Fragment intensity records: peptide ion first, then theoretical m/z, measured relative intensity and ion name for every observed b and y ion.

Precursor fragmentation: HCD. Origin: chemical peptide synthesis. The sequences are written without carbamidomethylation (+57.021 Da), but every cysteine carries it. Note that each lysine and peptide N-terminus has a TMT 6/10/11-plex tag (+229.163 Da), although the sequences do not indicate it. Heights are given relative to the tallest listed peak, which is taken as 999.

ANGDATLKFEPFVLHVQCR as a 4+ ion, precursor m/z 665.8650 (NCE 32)
(175.119, 43) y1
(350.171, 521) y5++
(406.713, 217) y6++
(456.248, 87) y7++
(463.208, 304) y3
(562.277, 521) y4
(578.308, 304) y9++
(587.299, 217) b4
(615.366, 521) b8++
(658.336, 130) b5
(688.901, 261) b9++
(692.054, 87) y15+++
(699.336, 695) y5
(733.417, 43) b16+++
(753.422, 999) b10++
(759.383, 87) b6
(812.420, 348) y6
(875.482, 434) b12++
(911.488, 130) y7
(925.017, 348) b13++
(981.559, 217) b14++
(1155.609, 130) y9

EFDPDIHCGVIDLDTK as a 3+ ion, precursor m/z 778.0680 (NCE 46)
(359.213, 300) b1
(376.276, 150) y1
(477.323, 340) y2
(506.281, 140) b2
(542.269, 20) b7++
(592.350, 80) y3
(621.308, 999) b3
(705.434, 80) y4
(718.361, 20) b4
(820.461, 60) y5
(833.388, 859) b5
(933.545, 30) y6
(946.472, 130) b6
(1089.635, 10) y8

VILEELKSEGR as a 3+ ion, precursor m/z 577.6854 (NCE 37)
(175.119, 292) y1
(232.140, 999) y2
(329.239, 507) b1
(361.183, 46) y3
(403.240, 46) y5++
(442.323, 353) b2
(448.215, 108) y4
(459.782, 415) y6++
(524.303, 323) y7++
(555.407, 261) b3
(588.825, 108) y8++
(642.421, 353) b7++
(645.367, 230) y9++
(684.449, 307) b4
(685.937, 138) b8++
(701.909, 522) y10++
(750.458, 615) b9++
(778.969, 307) b10++
(805.473, 46) y5
(813.492, 307) b5
(918.557, 31) y6
(926.576, 61) b6
(1047.600, 46) y7
(1176.642, 61) y8
(1289.726, 61) y9
(1402.810, 46) y10

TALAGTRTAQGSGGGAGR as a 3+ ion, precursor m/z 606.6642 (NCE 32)
(175.119, 666) y1
(450.777, 666) b7++
(515.339, 333) b3
(618.295, 999) y8
(652.327, 333) y15++
(708.869, 333) y16++
(744.387, 999) y17++
(746.354, 666) y9
(758.407, 999) b15++
(793.926, 666) b16++
(817.391, 333) y10
(822.437, 999) b17++
(918.439, 666) y11

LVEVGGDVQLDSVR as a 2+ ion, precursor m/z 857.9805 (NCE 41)
(175.119, 549) y1
(274.187, 90) y2
(343.254, 799) b1
(361.219, 999) y3
(442.323, 370) b2
(476.246, 80) y4
(571.365, 619) b3
(589.330, 50) y5
(670.434, 170) b4
(717.389, 50) y6
(727.455, 70) b5
(816.457, 480) y7
(899.504, 500) b7
(931.484, 20) y8
(988.506, 30) y9
(998.572, 90) b8
(1045.527, 120) y10
(1126.631, 60) b9
(1144.596, 120) y11
(1273.638, 80) y12
(1354.742, 20) b11
(1372.707, 100) y13

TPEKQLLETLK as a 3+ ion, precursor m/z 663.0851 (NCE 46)
(331.218, 979) b1
(376.276, 999) y1
(457.789, 210) b4++
(489.360, 410) y2
(521.818, 599) b5++
(557.313, 280) b3
(578.361, 340) b6++
(590.407, 589) y3
(634.903, 150) b7++
(699.424, 210) b8++
(715.971, 50) y8++
(719.450, 470) y4
(749.948, 60) b9++
(780.492, 50) y9++
(829.019, 150) y10++
(832.534, 370) y5
(914.571, 60) b4
(945.618, 200) y6
(1042.630, 90) b5
(1073.677, 70) y7
(1155.714, 40) b6
(1268.798, 30) b7
(1498.888, 40) b9

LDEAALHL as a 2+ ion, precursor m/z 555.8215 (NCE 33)
(269.161, 749) y2
(343.254, 30) b1
(382.245, 60) y3
(453.282, 20) y4
(458.281, 120) b2
(490.274, 390) b7++
(587.324, 80) b3
(653.362, 20) y6
(658.361, 160) b4
(729.398, 729) b5
(842.482, 999) b6

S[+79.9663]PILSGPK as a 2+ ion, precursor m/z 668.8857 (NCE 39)
(309.195, 20) y4++
(376.276, 310) y1
(397.169, 859) b1
(470.805, 30) y7++
(473.328, 699) y2
(530.350, 789) y3
(607.305, 120) b3
(617.382, 999) y4
(720.389, 40) b4
(730.466, 529) y5
(843.550, 80) y6
(940.603, 619) y7

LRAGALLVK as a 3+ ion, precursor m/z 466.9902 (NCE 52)
(250.181, 188) b2++
(285.700, 24) b3++
(314.211, 129) b4++
(343.254, 423) b1
(349.729, 188) b5++
(376.276, 999) y1
(406.271, 129) b6++
(462.813, 35) b7++
(475.344, 505) y2
(499.355, 94) b2
(570.393, 35) b3
(588.428, 153) y3
(627.414, 188) b4
(698.451, 306) b5
(811.535, 165) b6

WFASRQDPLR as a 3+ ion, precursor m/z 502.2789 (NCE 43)
(175.119, 739) y1
(193.132, 30) y3++
(288.203, 40) y2
(385.256, 999) y3
(416.250, 180) b1
(439.248, 90) b5++
(500.283, 20) y4
(503.277, 40) b6++
(545.294, 10) y9++
(560.790, 340) b7++
(563.318, 160) b2
(609.317, 20) b8++
(628.341, 30) y5
(634.355, 90) b3
(721.387, 30) b4

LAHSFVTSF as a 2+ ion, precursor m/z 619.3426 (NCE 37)
(166.086, 120) y1
(253.118, 130) y2
(319.695, 999) b4++
(343.254, 80) b1
(354.166, 20) y3
(393.229, 400) b5++
(414.291, 280) b2
(442.763, 90) b6++
(493.287, 10) b7++
(536.803, 20) b8++
(551.350, 330) b3
(638.382, 420) b4
(785.451, 260) b5
(884.519, 80) b6

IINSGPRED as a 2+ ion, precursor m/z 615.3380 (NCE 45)
(134.045, 160) y1
(343.254, 999) b1
(456.338, 460) b2
(484.298, 90) b7++
(516.241, 110) y4
(570.381, 470) b3
(573.263, 120) y5
(657.413, 330) b4
(660.295, 130) y6
(714.435, 549) b5
(774.338, 220) y7
(811.488, 120) b6
(887.422, 430) y8

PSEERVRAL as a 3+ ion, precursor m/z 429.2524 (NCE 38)
(132.102, 170) y1
(203.139, 60) y2
(307.708, 230) y5++
(327.223, 30) b1
(359.240, 180) y3
(372.230, 999) y6++
(414.255, 549) b2
(414.724, 230) b5++
(458.309, 360) y4
(464.258, 70) b6++
(480.267, 70) y8++
(542.309, 50) b7++
(543.298, 829) b3
(614.410, 20) y5
(672.340, 90) b4
(828.441, 10) b5

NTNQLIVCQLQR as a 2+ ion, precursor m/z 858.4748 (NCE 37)
(175.119, 749) y1
(303.178, 100) y2
(344.213, 569) b1
(416.262, 110) y3
(445.261, 300) b2
(544.320, 120) y4
(559.304, 360) b3
(687.362, 829) b4
(704.351, 360) y5
(800.446, 999) b5
(803.419, 400) y6
(913.530, 779) b6
(916.503, 390) y7
(1012.599, 430) b7
(1029.587, 380) y8
(1157.646, 240) y9
(1172.630, 150) b8
(1271.689, 320) y10
(1300.688, 120) b9
(1372.737, 360) y11
(1413.772, 50) b10